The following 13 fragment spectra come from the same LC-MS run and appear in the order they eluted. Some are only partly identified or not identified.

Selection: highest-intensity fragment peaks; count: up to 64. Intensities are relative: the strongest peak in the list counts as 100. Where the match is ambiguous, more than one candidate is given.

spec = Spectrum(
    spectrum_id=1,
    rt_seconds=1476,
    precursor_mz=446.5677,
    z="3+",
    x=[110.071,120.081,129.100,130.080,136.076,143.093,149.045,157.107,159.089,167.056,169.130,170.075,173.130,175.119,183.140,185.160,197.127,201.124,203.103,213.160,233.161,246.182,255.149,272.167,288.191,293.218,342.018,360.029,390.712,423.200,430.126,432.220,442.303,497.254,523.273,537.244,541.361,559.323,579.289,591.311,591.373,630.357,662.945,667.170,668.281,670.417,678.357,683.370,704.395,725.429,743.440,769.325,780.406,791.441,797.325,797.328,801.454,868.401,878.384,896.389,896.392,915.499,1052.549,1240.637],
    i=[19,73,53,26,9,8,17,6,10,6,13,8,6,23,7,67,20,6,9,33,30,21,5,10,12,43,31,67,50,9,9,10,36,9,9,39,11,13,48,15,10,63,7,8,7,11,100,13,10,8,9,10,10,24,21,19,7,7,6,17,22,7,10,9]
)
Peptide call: PSTHNMEVPVVK (firm)
Error: +0.3 ppm; Observed mass: 1336.681 Da
What each peak is: 110.071 = H immonium, 173.130 = y3(2+), 246.182 = y2, 423.200 = b4, 442.303 = y4, 537.244 = b5, 668.281 = b6, 670.417 = y6, 797.325 = b7, 801.454 = y7, 868.401 = a8, 878.384 = b8-H2O, 896.392 = b8, 915.499 = y8, 1052.549 = y9, 1240.637 = y11

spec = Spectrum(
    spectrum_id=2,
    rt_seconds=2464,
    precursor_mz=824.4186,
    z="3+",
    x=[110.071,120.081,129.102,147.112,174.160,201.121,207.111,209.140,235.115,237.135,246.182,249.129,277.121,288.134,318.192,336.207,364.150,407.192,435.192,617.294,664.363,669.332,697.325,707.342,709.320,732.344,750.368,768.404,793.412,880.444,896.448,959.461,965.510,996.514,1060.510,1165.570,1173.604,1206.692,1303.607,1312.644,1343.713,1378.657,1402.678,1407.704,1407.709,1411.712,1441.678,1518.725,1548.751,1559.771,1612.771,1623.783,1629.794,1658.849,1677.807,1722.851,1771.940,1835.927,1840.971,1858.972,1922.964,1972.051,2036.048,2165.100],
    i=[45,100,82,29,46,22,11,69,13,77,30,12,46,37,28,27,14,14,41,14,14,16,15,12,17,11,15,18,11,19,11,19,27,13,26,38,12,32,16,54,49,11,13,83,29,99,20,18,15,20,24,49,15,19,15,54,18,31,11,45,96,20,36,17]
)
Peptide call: ASFEISLVSEPHLTHLSNM(ox)DVK at M+1 (firm)
Observed mass: 2470.234 Da (M+1 peak)
What each peak is: 110.071 = H immonium, 120.081 = F immonium, 129.102 = y1-H2O, 147.112 = y1, 246.182 = y2, 288.134 = b3-H2O, 364.150 = SFE internal, 407.192 = a4, 435.192 = b4, 617.294 = b6-H2O, 709.320 = y6, 959.461 = y8, 996.514 = y9-CH4SO, 1060.510 = y9, 1173.604 = y10, 1343.713 = y12-CH4SO, 1407.704 = y12, 1518.725 = y13-H2O, 1623.783 = y14, 1658.849 = y15-CH4SO, 1722.851 = y15, 1771.940 = y16-CH4SO, 1835.927 = y16, 1858.972 = y17-CH4SO, 1922.964 = y17, 1972.051 = y18-CH4SO, 2036.048 = y18, 2165.100 = y19

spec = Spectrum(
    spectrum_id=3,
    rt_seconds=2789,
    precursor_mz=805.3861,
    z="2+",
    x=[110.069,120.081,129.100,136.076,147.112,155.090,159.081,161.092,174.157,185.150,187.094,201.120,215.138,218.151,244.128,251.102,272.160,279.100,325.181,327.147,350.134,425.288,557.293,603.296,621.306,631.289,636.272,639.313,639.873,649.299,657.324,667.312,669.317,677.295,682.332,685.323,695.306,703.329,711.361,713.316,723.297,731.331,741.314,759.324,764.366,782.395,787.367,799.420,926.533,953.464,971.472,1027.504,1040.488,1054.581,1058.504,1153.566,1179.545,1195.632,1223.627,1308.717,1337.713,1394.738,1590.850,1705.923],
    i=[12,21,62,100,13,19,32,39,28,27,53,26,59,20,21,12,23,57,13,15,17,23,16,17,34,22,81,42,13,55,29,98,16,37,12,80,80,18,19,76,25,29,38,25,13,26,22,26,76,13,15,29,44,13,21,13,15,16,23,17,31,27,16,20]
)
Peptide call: VLENTEIGDSIYDAA (good)
Error: +3.6 ppm; Observed mass: 1608.758 Da
What each peak is: 136.076 = Y immonium, 161.092 = y2, 557.293 = b5, 782.395 = b7-NH3, 799.420 = b7, 953.464 = b9-H2O, 971.472 = b9, 1040.488 = b10-H2O, 1058.504 = b10, 1153.566 = b11-H2O

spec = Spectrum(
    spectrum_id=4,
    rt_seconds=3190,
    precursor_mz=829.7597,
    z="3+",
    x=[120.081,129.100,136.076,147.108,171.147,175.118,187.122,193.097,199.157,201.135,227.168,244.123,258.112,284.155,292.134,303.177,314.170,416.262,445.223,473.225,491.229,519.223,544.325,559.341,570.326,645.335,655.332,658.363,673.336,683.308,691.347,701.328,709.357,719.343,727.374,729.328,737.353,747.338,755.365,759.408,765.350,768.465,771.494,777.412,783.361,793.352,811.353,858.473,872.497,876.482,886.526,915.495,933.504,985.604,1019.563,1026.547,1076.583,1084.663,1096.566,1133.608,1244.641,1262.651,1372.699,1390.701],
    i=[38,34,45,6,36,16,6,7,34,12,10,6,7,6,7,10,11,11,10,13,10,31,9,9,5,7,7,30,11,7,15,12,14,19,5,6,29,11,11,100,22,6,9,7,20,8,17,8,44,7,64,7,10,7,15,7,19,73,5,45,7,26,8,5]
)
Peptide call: LLGTTAGYVGYQEGGFLTNQLQR at M+1 (firm)
Observed mass: 2486.257 Da (M+1 peak)
What each peak is: 120.081 = F immonium, 136.076 = Y immonium, 175.118 = y1, 303.177 = y2, 416.262 = y3, 544.325 = y4, 658.363 = y5, 759.408 = y6, 777.412 = b8, 858.473 = b9-H2O, 872.497 = y7, 876.482 = b9, 915.495 = b10-H2O, 933.504 = b10, 1019.563 = y8, 1076.583 = y9, 1096.566 = b11, 1133.608 = y10, 1244.641 = y11-H2O, 1262.651 = y11, 1372.699 = y12-H2O, 1390.701 = y12

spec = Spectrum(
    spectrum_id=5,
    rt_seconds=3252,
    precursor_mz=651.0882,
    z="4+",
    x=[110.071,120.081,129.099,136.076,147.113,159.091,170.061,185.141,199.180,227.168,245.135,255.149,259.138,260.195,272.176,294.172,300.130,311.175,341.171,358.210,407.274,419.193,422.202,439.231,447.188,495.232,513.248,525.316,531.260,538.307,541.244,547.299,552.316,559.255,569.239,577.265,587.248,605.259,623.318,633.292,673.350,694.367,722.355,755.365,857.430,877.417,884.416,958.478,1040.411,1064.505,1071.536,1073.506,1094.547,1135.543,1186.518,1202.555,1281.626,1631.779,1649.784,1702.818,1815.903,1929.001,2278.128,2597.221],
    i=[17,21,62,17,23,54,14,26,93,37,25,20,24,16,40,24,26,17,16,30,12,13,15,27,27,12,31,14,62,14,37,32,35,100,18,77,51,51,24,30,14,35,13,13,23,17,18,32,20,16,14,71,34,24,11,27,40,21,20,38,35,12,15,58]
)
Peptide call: LIPSDFILAAQSHNPIEDN(deam)LHQK (good)
Error: +0.1 ppm; Observed mass: 2600.324 Da
What each peak is: 110.071 = H immonium, 120.081 = F immonium, 147.113 = y1, 199.180 = a2, 447.188 = PSDF internal, 525.316 = y4, 623.318 = y5-NH3, 673.350 = b6, 755.365 = y6, 884.416 = y7, 1094.547 = y9, 1631.779 = y14, 1702.818 = y15, 1815.903 = y16, 1929.001 = y17, 2278.128 = y20

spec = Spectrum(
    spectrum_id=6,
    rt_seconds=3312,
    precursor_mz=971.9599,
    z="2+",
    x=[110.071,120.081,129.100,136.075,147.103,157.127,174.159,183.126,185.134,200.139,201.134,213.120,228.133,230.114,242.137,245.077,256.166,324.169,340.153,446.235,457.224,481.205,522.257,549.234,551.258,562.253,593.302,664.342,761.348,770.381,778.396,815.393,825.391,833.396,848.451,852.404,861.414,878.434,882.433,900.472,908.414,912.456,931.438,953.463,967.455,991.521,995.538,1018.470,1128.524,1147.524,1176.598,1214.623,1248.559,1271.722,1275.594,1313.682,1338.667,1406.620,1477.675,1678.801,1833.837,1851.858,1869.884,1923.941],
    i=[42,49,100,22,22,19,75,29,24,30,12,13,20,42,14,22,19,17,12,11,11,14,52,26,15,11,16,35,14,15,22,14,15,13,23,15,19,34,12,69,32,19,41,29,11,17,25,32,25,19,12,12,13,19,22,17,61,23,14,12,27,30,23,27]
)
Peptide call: QVEFYFSEYNLPYDK at M+1 (tentative)
Observed mass: 1941.905 Da (M+1 peak)
What each peak is: 120.081 = F immonium, 136.075 = Y immonium, 200.139 = a2, 228.133 = b2, 340.153 = b3-NH3, 522.257 = y4, 912.456 = y7, 1128.524 = y9, 1275.594 = y10

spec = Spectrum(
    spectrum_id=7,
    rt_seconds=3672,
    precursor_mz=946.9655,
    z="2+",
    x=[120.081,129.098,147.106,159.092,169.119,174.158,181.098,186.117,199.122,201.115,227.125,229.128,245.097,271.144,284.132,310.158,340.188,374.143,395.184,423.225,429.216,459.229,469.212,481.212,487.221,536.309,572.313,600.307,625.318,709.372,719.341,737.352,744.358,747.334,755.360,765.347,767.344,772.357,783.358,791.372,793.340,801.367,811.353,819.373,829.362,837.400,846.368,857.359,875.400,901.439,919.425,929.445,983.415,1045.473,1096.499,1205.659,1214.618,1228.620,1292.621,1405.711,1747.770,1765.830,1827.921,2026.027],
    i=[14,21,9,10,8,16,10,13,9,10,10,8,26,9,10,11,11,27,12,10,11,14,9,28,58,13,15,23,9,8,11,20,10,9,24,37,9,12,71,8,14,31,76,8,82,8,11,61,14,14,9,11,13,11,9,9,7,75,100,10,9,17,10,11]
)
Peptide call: M(ox)PELIPVLSESMWDTK at M+1 (fair); MP(ox)ELIPVLSESMWDTK at M+1 (speculative)
Localization is not certain.
Observed mass: 1891.916 Da (M+1 peak)
What each peak is, taking the likeliest candidate: 159.092 = W immonium, 181.098 = b2-CH4SO, 245.097 = b2, 340.188 = PEL internal, 374.143 = b3, 423.225 = b4-CH4SO, 459.229 = a4, 469.212 = b4-H2O, 487.221 = b4, 536.309 = b5-CH4SO, 572.313 = a5, 600.307 = b5, 767.344 = y6, 983.415 = y8, 1096.499 = y9, 1292.621 = y11, 1405.711 = y12

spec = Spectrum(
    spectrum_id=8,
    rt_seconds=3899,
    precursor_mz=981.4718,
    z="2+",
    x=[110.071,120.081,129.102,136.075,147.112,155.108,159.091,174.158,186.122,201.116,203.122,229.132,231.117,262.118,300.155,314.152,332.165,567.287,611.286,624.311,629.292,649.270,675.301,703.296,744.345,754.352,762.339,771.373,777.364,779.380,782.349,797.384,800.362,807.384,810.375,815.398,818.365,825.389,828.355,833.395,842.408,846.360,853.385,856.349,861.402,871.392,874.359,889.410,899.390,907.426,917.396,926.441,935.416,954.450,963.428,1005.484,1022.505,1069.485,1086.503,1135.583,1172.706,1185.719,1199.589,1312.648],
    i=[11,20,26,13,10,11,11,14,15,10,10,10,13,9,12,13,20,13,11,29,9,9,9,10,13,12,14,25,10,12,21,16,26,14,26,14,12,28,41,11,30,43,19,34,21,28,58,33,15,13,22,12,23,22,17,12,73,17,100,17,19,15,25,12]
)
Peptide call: VMTMGELLPM(ox)AFGPSHLN at M+1 (tentative); VMTMGELLP(ox)MAFGPSHLN at M+1 (tentative)
Localization is not certain.
Observed mass: 1960.929 Da (M+1 peak)
What each peak is, taking the likeliest candidate: 110.071 = H immonium, 120.081 = F immonium, 203.122 = a2, 231.117 = b2, 300.155 = GEL internal, 314.152 = b3-H2O, 332.165 = b3, 567.287 = y5, 624.311 = y6, 649.270 = b6, 744.345 = b7-H2O, 754.352 = y7-NH3, 771.373 = y7, 815.398 = y15(2+), 825.389 = y8-NH3, 842.408 = y8, 1022.505 = y10-CH4SO, 1069.485 = y10-NH3, 1086.503 = y10, 1135.583 = y11-CH4SO, 1199.589 = y11

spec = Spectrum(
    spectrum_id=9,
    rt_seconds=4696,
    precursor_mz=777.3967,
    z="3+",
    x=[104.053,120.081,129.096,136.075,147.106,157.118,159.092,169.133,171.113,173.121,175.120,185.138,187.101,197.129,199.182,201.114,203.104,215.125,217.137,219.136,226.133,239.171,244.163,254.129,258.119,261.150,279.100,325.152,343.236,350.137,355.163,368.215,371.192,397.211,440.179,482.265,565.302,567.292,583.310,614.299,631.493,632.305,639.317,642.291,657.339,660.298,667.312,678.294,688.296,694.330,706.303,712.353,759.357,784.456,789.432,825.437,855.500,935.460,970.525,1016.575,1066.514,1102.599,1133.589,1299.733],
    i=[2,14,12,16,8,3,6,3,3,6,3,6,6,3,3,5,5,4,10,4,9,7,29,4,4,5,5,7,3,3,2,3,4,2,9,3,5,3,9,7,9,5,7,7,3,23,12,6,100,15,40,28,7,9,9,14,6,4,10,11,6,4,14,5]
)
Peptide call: (+26)-VLENTEIGDSIYDAAGAELVPK (good)
Error: -0.3 ppm; Observed mass: 2329.168 Da
What each peak is: 136.075 = Y immonium, 244.163 = y2, 343.236 = y3, 350.137 = YDA internal, 368.215 = b3, 371.192 = GAEL internal, 482.265 = b4, 565.302 = b5-H2O, 567.292 = y11(2+), 583.310 = b5, 694.330 = b6-H2O, 712.353 = b6, 784.456 = y8, 825.437 = b7, 855.500 = y9, 970.525 = y10, 1066.514 = b10-H2O, 1133.589 = y11

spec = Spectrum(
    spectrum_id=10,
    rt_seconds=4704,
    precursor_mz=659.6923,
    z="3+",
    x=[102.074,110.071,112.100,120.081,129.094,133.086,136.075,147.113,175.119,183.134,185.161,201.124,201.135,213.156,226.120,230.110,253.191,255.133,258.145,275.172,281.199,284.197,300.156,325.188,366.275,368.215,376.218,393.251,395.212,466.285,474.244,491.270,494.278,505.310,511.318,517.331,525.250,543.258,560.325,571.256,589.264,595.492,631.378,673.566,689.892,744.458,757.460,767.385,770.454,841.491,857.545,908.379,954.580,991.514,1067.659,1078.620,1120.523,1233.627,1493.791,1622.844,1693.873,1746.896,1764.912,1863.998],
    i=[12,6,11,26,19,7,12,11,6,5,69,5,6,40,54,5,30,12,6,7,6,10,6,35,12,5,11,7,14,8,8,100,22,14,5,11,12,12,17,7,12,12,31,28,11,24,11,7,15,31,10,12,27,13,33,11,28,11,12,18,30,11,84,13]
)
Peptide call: unidentified
Observed mass: 1976.055 Da

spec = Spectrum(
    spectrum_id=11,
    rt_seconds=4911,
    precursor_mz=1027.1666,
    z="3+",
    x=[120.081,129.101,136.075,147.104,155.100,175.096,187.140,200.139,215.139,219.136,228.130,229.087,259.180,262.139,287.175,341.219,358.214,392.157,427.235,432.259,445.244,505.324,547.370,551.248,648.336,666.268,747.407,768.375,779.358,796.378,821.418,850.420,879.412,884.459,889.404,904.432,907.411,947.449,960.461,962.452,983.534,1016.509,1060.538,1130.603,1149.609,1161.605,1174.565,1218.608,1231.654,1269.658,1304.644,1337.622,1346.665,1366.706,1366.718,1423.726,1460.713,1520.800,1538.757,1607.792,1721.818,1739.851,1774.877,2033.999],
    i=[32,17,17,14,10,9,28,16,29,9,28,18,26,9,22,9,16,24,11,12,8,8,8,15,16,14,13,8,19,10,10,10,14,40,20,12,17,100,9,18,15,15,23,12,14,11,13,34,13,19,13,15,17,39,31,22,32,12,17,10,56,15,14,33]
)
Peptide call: NNYFGLSPSQITFFNQGTLPALDMSGEK at M+3 (good)
Observed mass: 3078.478 Da (M+3 peak)
What each peak is: 120.081 = F immonium, 129.101 = y1-H2O, 136.075 = Y immonium, 392.157 = b3, 551.248 = y5, 666.268 = y6, 768.375 = a7, 779.358 = y7, 796.378 = b7, 947.449 = y9, 962.452 = b9-H2O, 1060.538 = y10, 1161.605 = y11, 1218.608 = y12, 1304.644 = b12-H2O, 1346.665 = y13, 1460.713 = y14, 1607.792 = y15

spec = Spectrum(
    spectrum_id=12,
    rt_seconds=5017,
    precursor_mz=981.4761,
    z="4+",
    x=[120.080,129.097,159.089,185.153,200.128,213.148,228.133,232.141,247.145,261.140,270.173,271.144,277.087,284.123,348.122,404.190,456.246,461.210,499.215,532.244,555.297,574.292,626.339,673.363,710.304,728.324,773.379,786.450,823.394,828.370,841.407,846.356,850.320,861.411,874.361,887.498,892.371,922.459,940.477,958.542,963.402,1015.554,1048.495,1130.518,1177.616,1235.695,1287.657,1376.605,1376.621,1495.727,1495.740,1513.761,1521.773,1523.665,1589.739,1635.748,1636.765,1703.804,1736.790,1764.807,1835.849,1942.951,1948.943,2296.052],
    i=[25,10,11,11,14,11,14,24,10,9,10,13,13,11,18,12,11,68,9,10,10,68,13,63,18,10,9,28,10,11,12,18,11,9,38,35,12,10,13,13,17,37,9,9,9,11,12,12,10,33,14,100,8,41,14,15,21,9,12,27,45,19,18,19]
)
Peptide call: VFMEQPHYTENFIQAIM(ox)EAIPEGSQGATLVIGGDGR at M+1 (firm)
Observed mass: 3921.875 Da (M+1 peak)
What each peak is: 120.080 = F immonium, 228.133 = IGG internal, 232.141 = y2, 247.145 = b2, 277.087 = M(ox)E internal, 284.123 = PEG internal, 348.122 = M(ox)EA internal, 404.190 = y4, 461.210 = y5, 499.215 = PEGSQ internal, 574.292 = y6, 673.363 = y7, 786.450 = y8, 887.498 = y9, 958.542 = y10, 1015.554 = y11, 1048.495 = b17(2+), 1287.657 = y14, 1376.605 = b11, 1495.740 = y16-H2O, 1513.761 = y16, 1523.665 = b12, 1636.765 = b13, 1764.807 = b14, 1835.849 = b15, 1948.943 = b16, 2296.052 = b19

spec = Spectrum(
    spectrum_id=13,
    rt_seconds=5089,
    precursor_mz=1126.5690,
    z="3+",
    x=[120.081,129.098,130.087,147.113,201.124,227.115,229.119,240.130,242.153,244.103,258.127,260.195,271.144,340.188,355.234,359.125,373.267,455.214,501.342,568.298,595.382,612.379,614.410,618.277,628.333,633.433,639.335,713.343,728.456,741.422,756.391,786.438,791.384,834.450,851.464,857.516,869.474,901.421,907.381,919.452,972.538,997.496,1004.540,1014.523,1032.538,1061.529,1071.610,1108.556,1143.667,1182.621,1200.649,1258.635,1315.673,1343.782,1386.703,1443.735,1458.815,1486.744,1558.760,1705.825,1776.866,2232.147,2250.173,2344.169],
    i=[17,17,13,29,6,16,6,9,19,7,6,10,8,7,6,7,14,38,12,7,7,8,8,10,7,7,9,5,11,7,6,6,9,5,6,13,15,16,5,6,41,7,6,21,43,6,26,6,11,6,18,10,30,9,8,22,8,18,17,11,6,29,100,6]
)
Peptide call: LQLGSIEQYPEIDIAFDGADEVDENLQLIK at M+2 (firm)
Observed mass: 3376.685 Da (M+2 peak)
What each peak is: 120.081 = F immonium, 130.087 = y1-NH3, 147.113 = y1, 201.124 = SI internal, 229.119 = ID internal, 242.153 = b2, 260.195 = y2, 340.188 = PEI internal, 355.234 = b3, 455.214 = PEID internal, 501.342 = y4, 568.298 = PEIDI internal, 612.379 = b6, 639.335 = PEIDIA internal, 728.456 = y6, 741.422 = b7, 851.464 = b8-H2O, 857.516 = y7, 869.474 = b8, 972.538 = y8, 1004.540 = a9, 1014.523 = b9-H2O, 1032.538 = b9, 1071.610 = y9, 1182.621 = y10-H2O, 1200.649 = y10, 1258.635 = b11, 1315.673 = y11, 1386.703 = y12, 1443.735 = y13, 1486.744 = b13, 1558.760 = y14, 1705.825 = y15, 1776.866 = y16, 2344.169 = y21

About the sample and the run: Cleavage enzyme: trypsin.